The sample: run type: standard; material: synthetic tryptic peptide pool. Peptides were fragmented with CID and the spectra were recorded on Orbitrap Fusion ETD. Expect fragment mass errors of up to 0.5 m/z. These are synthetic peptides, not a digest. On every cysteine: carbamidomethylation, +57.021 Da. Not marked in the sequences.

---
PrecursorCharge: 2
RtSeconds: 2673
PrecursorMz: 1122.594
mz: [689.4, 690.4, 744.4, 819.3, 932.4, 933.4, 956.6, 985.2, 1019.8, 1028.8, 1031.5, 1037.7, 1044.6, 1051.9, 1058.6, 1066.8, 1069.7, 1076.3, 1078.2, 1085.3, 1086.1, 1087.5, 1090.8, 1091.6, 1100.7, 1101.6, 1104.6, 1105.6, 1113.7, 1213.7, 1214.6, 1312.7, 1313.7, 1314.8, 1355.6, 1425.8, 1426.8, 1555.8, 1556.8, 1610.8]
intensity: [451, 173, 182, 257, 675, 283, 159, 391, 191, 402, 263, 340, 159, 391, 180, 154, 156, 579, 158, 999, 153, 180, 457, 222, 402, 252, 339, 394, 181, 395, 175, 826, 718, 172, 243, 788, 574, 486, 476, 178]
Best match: GLGAGHPVPSGGILVLGQDQDSLG
Confidence: 90%
Modifications: none | Elemental formula: C97H158N28O33 | Theoretical neutral mass: 2243.1546 Da | Share of listed intensity explained: 68% | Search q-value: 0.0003
Labelled peaks:
- b8, 689.4
- b8 isotope, 690.4
- y8, 819.3
- y9, 932.4
- y9 isotope, 933.4
- b21 2+, 985.2
- b22 2+ or y22-H2O 2+, 1028.8
- y10, 1031.5
- y22 2+, 1037.7
- b23 2+ or y23-H2O 2+, 1085.3
- b13, 1100.7
- b13 isotope, 1101.6
- p-H2O 2+, 1113.7
- b14, 1213.7
- b14 isotope, 1214.6
- b15, 1312.7
- b15 isotope, 1313.7
- b16, 1425.8
- b16 isotope, 1426.8
- y16, 1555.8
- y16 isotope, 1556.8
- b18, 1610.8